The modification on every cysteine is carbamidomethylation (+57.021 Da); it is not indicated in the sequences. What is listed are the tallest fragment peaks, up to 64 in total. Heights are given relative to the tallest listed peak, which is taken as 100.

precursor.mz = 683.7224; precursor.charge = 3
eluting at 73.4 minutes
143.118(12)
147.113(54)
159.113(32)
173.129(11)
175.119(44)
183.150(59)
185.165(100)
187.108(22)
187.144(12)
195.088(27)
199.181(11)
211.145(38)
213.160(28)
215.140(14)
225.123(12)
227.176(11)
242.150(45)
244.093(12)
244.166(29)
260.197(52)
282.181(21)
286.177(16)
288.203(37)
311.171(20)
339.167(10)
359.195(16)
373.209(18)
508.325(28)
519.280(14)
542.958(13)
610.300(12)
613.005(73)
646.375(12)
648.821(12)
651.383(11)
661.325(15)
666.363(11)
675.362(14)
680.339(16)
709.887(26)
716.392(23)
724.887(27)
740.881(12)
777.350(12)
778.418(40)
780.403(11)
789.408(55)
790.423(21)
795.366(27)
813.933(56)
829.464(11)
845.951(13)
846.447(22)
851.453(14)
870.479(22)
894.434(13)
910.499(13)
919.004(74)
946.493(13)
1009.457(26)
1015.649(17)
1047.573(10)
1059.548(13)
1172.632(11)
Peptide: VLPLAHSQRPVGLYEELK (confidence 99%)
PTMs: none
Molecular formula: C94H153N25O26
Matched intensity: 37%
Cleavages seen: 9 of 17
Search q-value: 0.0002
Protein: Multiple inositol polyphosphate phosphatase 1 (Minpp1, Q9Z2L6)
Residues: 436-453
Observed mass: 2048.145 Da
Assigned peaks: [(147.113, "y1"), (185.165, "a2"), (213.160, "b2"), (260.197, "y2"), (282.181, "int(PLA)"), (613.005, "y16+++"), (709.887, "y12++"), (778.418, "y13++"), (813.933, "y14++"), (829.464, "b8-NH3"), (851.453, "y7"), (870.479, "y15++"), (919.004, "y16++"), (1047.573, "y9")]

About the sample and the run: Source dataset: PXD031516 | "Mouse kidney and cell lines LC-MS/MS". Sampled organism(s): Mus musculus. Sample conditions: genotype: wild type. Cleavage enzyme: trypsin. Peptide fragmentation: HCD.